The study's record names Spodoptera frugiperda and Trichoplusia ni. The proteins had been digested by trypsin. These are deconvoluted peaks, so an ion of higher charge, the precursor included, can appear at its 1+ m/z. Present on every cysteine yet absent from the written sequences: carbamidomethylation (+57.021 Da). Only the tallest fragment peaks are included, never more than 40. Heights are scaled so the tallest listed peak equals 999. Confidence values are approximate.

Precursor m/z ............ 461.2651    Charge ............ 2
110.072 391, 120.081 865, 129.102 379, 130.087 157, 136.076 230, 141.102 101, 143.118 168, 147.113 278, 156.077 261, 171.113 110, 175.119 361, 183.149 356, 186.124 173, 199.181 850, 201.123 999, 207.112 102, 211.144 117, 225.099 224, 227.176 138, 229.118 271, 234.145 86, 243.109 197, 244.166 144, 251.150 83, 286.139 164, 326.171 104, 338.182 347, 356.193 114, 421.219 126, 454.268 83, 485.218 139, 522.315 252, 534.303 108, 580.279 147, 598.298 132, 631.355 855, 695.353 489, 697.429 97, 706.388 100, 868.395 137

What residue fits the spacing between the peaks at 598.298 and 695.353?
The spacing of 97.055 matches proline (P), whose residue mass is 97.053.

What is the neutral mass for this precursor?
Result 920.516 Da; calc: (m/z − 1.00728) × 2.

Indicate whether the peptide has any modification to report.
Yes, modified as follows: oxidation on M5.

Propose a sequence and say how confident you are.
IIPIM(ox)YR
Match probability: 99%

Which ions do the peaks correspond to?
Imm-Y 136.076
y1 175.119
a2 199.181
b2 227.176
y2 338.182
y3-CH4SO 421.219
y3 485.218
y4-CH4SO 534.303
y4 598.298
y5-CH4SO 631.355
y5 695.353

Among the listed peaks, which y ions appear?
y1, y2, y3, y4 and y5.